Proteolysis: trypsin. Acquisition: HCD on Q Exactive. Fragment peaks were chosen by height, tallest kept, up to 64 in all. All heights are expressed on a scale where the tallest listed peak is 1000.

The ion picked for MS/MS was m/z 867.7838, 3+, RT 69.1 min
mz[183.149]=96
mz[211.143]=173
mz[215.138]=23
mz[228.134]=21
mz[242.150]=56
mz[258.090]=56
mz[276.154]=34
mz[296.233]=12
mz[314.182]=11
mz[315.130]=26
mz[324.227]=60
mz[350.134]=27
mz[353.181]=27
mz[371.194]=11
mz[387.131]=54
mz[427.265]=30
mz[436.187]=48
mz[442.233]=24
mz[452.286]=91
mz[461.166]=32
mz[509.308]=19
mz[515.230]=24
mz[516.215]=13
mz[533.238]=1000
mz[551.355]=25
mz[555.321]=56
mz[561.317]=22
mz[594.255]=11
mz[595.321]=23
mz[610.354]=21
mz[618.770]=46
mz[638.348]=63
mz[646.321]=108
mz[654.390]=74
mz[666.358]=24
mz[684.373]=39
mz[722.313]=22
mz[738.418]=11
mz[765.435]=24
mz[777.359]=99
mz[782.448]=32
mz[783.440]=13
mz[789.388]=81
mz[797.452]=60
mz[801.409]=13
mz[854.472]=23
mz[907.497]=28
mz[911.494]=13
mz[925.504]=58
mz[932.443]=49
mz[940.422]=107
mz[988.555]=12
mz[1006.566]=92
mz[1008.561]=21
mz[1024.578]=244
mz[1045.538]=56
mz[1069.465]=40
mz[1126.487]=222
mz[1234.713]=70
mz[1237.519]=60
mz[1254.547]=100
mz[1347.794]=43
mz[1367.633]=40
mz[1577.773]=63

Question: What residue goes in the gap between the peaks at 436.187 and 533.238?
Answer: Subtraction gives 97.051, which matches the residue mass of proline (P) (97.053).

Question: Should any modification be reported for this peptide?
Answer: The answer is yes: a diglycine remnant of ubiquitin on K4 and carbamidomethylation on C20.

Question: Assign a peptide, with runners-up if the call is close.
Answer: ELQK[+114.0429]AIGAVPLIQGEYMIPC[+57.0215]EK
Posterior probability: 99%
Next best: none close

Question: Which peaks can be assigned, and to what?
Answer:
183.15: int. PL-CO
211.14: int. PL
215.14: a2
228.13: int. GAV
242.15: int. LQ
258.09: int. PC[+57.0215]
276.15: y2
314.18: int. K[+114.0429]A
315.13: int. QGE
324.23: int. PLI
350.13: int. GEY
353.18: b3-H2O
371.19: b3
387.13: int. PC[+57.0215]E
427.27: int. K[+114.0429]AI
436.19: y3
452.29: int. PLIQ
509.31: int. PLIQG
515.23: y4-H2O
516.22: y4-NH3
533.24: y4
555.32: int. LQK[+114.0429]A
561.32: b10^2
595.32: b4-H2O
618.77: y10-H2O^2
638.35: int. PLIQGE
646.32: y5
666.36: b5-H2O
684.37: b5
777.36: y6
789.39: y13^2
797.45: b6
854.47: b7
907.50: b8-H2O
925.50: b8
940.42: y7
1006.57: b9-H2O
1024.58: b9
1069.47: y8
1126.49: y9
1234.71: b11
1237.52: y10-NH3
1254.55: y10
1347.79: b12
1367.63: y11
1577.77: y13

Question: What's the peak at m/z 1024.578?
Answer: Identity of m/z 1024.578: b9 - the first 9 residues (ELQKAIGAV), charge 1+.

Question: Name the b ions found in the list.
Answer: b3, b5, b6, b7, b8, b9, b10, b11 and b12.

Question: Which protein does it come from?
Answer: Cathepsin D (Ctsd, P18242), residues 308 to 329; the same sequence is also encoded elsewhere (other genes: 1).

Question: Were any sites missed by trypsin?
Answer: Missed cleavages: none.